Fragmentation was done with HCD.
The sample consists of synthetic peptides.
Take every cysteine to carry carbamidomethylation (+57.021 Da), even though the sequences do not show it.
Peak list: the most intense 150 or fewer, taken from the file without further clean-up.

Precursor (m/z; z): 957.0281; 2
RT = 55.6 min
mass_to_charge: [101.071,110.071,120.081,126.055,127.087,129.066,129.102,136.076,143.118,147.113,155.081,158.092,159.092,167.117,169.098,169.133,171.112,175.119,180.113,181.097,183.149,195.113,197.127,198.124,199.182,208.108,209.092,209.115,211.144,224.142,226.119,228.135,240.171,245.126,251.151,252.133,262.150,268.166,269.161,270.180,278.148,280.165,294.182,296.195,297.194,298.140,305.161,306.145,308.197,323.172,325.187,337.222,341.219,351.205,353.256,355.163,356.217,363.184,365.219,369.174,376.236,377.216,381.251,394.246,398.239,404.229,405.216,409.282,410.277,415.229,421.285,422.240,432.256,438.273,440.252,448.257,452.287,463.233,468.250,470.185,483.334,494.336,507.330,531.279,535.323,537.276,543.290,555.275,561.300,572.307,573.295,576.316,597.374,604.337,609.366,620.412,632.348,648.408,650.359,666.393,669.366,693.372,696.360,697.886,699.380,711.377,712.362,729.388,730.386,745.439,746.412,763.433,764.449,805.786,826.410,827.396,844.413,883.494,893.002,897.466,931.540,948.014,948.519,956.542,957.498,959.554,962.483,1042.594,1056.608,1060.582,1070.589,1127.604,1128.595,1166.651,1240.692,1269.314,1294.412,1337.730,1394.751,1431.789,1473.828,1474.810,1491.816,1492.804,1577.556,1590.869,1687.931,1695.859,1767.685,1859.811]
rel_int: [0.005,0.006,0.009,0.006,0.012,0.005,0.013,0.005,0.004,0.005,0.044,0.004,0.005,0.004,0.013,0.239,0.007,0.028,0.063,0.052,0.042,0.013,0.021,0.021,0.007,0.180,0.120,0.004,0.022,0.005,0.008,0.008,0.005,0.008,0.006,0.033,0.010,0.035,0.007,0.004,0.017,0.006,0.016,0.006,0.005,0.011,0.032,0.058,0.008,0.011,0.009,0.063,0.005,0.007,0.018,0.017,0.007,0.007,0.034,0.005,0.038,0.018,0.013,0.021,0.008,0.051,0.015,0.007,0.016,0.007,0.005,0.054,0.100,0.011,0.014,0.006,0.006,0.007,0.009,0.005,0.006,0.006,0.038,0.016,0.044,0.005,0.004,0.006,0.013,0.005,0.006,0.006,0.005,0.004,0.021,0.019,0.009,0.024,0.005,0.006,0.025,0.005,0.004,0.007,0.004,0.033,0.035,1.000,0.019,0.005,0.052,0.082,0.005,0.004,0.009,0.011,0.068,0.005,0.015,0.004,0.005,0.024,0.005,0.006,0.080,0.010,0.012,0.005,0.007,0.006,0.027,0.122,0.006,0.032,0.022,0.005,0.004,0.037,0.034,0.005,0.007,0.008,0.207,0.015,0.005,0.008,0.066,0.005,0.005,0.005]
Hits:
#1 QPPVPGPLGLLDPAEGLSR (0.99)
Modifications: none | Elemental formula: C86H141N23O26 | Calculated monoisotopic mass: 1912.0418 Da | Intensity explained: 77% | Neutral mass: 1912.042 Da
Fragment annotation:
ion	m/z
a1	101.071
internal PG-CO	127.087
internal LG-CO	143.118
internal PG	155.081
y1-NH3	158.092
internal PP-CO	167.117
internal PA	169.098
internal PV-CO	169.133
internal LG	171.112
y1	175.119
internal PL-CO	183.149
internal PP	195.113
internal PV	197.127
a2	198.124
b2-H2O	208.108
b2-NH3	209.092
internal PL	211.144
b2	226.119
y2-NH3	245.126
internal PGP	252.133
y2	262.150
internal GPL	268.166
internal PPV	294.182
internal PAE	298.140
b3-H2O	305.161
b3-NH3	306.145
b3	323.172
internal GPLG	325.187
internal PVPG	351.205
internal PAEG	355.163
internal PGPL	365.219
internal PLGL	381.251
a4	394.246
b4-H2O	404.229
b4-NH3	405.216
y4-NH3	415.229
b4	422.240
y4	432.256
internal PPVPG	448.257
internal PLGLL	494.336
internal PGPLGL	535.323
y5-H2O	543.290
internal PAEGLS	555.275
y5	561.300
b6	576.316
y13(2+)	669.366
y14(2+)	697.886
y7-H2O	711.377
y7-NH3	712.362
y7	729.388
y7 13C	730.386
y15(2+)	746.412
y8-H2O	826.410
y8-NH3	827.396
y8	844.413
y18(2+)	893.002
precursor-H2O(2+)	948.014
precursor-H2O(2+) 13C	948.519
y10	1070.589
y11	1127.604
b12-H2O	1166.651
y12	1240.692
y13	1337.730
y14	1394.751
y15	1491.816
y16	1590.869
y17	1687.931